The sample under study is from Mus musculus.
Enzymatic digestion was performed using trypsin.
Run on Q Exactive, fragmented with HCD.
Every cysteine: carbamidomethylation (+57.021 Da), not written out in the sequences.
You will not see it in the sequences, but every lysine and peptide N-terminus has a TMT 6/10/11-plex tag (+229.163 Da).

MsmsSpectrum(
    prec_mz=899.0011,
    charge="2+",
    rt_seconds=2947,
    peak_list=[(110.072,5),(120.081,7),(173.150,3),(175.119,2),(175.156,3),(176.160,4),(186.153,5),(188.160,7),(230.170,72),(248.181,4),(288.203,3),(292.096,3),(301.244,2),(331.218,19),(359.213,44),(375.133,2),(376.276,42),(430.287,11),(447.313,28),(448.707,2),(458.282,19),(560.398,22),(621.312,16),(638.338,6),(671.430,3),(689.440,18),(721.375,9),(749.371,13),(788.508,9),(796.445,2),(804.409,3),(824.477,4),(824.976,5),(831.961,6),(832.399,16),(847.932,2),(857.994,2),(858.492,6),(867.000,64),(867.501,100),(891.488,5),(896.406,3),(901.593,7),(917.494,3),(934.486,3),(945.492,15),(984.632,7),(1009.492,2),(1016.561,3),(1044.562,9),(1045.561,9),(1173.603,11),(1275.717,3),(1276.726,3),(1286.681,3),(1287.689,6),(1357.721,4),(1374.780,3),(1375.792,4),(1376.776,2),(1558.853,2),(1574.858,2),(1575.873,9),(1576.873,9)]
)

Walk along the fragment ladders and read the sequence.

The precursor ion (m/z 899.0011, charge 2+) has a neutral mass of 1795.988 Da.

Series: y; read from: C-terminus; start: water plus a proton (19.018):
y1 376.276: +357.258 = K(+229.16)
y2 447.313: +71.037 = A
y3 560.398: +113.085 = L/I
y4 689.440: +129.042 = E
y5 788.508: +99.068 = V
y6 901.593: +113.085 = L/I
Last y ion to MH+: 895.40 = a stretch that the mass alone does not identify

b series from the N-terminal end, starting value H+ (1.007):
b1 359.213: +358.206 = E with the terminal +229.16
b2 458.282: +99.069 = V
b3 621.312: +163.030 = M(+31.99)
b4 749.371: +128.059 = Q
b5 896.406: +147.035 = M(+15.99)
b6 1009.492: +113.086 = L/I

The spectrum matches EVM(diox)QM(ox)LVELAK, whose calculated mass is 1795.983 Da. These steps cannot tell L from I.

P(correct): 0.90
Fragment matches:
whole tag 230.17
a1 331.22
b1 359.21
y1 376.28
a2 430.29
y2 447.31
b2 458.28
y3 560.40
b3 621.31
y4-H2O 671.43
y4 689.44
a4 721.38
b4 749.37
y5 788.51
prec-CH4SO 2+ 867.00
prec-CH4SO 2+ 13C 867.50
b5 896.41
y6 901.59
b6-CH4SO 945.49
y7-CH4SO 984.63
b6 1009.49
b7-CH4SO 1044.56
b7-CH4SO 13C 1045.56
b8-CH4SO 1173.60
y9-CH4SO 1275.72
y9-CH4SO 13C 1276.73
b9-CH4SO 1286.68
b10-CH4SO 1357.72
y10-CH4SO 1374.78
y10-CH4SO 13C 1375.79